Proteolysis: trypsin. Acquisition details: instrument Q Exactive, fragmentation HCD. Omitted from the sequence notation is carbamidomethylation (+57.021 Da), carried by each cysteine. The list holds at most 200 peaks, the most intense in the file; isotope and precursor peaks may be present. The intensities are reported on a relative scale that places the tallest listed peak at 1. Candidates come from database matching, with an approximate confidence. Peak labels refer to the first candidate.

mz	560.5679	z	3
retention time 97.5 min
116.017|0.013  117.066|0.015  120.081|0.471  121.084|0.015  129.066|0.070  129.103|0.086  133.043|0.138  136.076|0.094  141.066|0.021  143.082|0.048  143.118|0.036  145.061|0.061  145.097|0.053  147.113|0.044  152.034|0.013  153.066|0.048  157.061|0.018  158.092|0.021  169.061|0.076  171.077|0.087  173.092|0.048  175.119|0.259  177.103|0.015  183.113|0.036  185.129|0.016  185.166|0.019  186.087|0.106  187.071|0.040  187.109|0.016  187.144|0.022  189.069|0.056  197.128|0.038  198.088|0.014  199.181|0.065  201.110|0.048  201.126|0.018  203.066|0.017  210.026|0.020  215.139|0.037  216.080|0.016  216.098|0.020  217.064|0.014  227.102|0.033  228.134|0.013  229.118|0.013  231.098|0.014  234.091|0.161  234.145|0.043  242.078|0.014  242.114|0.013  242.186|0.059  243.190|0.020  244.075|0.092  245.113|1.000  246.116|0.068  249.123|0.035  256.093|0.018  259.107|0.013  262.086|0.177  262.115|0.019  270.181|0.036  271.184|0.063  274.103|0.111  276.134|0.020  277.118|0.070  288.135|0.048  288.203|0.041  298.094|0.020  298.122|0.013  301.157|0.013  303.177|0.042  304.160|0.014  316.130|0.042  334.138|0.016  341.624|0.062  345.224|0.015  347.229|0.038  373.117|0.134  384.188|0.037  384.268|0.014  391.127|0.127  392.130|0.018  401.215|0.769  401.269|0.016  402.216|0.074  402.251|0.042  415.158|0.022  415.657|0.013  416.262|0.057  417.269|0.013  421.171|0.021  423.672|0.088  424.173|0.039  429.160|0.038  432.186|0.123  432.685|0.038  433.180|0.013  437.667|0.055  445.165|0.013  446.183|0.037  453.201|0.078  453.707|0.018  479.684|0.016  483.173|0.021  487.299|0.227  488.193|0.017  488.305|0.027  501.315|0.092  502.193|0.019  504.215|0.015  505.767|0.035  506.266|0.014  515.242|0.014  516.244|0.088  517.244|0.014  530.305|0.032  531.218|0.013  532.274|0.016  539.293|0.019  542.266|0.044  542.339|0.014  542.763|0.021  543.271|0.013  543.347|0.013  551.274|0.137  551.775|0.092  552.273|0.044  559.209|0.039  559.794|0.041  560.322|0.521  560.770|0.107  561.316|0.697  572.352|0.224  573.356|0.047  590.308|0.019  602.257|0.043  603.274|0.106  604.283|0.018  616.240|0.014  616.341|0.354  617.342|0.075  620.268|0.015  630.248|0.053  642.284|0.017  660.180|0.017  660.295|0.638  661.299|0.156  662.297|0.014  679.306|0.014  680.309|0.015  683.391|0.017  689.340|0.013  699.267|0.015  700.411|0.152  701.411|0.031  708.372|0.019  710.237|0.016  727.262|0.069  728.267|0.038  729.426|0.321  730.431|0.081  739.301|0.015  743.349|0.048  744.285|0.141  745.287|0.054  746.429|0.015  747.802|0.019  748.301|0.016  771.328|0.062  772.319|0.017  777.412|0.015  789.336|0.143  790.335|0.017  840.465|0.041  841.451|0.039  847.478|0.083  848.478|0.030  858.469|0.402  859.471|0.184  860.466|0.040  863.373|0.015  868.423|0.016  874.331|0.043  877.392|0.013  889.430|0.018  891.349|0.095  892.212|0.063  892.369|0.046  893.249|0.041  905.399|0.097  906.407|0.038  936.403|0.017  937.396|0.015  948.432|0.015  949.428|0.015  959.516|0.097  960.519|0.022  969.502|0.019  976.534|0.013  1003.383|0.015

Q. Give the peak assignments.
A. y1 +R (175.119), y2 +E (304.160), y3 +P (401.215), y3++ (201.110), y4 +D (516.244), y5 +S (603.274), y6 +G (660.295), y7 +E (789.336), y8 +F (936.403), y12++ (747.802), b2 +GQ (186.087), b4 +CH (483.173), b5 +F (630.248), b6 +N (744.285), b7 +F (891.349), b7++ (446.183), y3-NH3 (384.188), y6-H2O (642.284), y7-H2O (771.328), y7-NH3 (772.319), y12-NH3++ (739.301), b2-NH3 (169.061), b6-NH3 (727.262), b7-NH3 (874.331), b7-NH3++ (437.667), b8-NH3 (1003.383), b8-NH3++ (502.193), a2 (158.092), EGS-H2O internal (256.093), EGS internal (274.103), FEG-H2O internal (316.130), FEG internal (334.138), FEGS internal (421.171), SDPE internal (429.160), CHF internal (445.165), CHFN internal (559.209), Imm-F (120.081), Imm-C(cam) (133.043), Imm-F iso1 (121.084), y3 iso1 (402.216), y4 iso1 (517.244), y5 iso1 (604.283), y6 iso1 (661.299), y6 iso2 (662.297), b6-NH3 iso1 (728.267), b6 iso1 (745.287), y12++ iso1 (748.301), y7 iso1 (790.335)

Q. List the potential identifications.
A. GQCHFNFEGSDPER
ID confidence: 99%
Looks chimeric with: CTELEAQLR (2+), giving b2 (262.086), y2 (288.203), b3 (391.127), y3 (416.262), y4 (487.299), b4 (504.215), y5 (616.341), y6 (729.426), y7 (858.469), y8 (959.516)